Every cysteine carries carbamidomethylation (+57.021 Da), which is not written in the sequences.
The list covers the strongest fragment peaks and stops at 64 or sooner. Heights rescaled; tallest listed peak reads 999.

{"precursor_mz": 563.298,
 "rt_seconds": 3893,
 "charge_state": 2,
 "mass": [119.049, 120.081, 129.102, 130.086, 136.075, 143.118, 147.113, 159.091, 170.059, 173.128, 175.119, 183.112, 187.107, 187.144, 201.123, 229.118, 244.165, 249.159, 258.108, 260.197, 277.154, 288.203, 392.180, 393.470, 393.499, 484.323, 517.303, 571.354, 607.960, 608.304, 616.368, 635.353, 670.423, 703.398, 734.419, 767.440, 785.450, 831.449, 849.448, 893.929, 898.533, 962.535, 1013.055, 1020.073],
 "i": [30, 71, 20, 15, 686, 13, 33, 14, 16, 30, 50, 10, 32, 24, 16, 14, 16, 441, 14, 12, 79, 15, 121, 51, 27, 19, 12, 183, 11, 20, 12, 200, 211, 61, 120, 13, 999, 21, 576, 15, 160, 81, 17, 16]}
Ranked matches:
1. YLDVSM(ox)LLR (highly likely, 90%)
Modified residues: oxidation on M6
Explained intensity: 87%
Backbone bonds with an ion: 6 of 8
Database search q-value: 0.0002
Protein: Mitochondrial import inner membrane translocase subunit (A0A5K4F8L2)
Measured neutral mass: 1124.581 Da
Order not shown by the fragments: S5-L7
Peak annotations:
- 136.075: Y immonium
- 175.119: y1
- 187.107: internal VS
- 201.123: internal LD-CO
- 229.118: internal LD
- 249.159: a2
- 277.154: b2
- 288.203: y2
- 392.180: b3
- 484.323: y4-CH4SO
- 571.354: y5-CH4SO
- 635.353: y5
- 670.423: y6-CH4SO
- 734.419: y6
- 785.450: y7-CH4SO
- 849.448: y7
- 898.533: y8-CH4SO
- 962.535: y8

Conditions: The sample material stems from Schistosoma mansoni. Recorded for this sample: material: esophageal fragment of adult worm; time: adult, 45 days after mouse infection. Enzyme: trypsin. Instrument of acquisition: Q Exactive HF.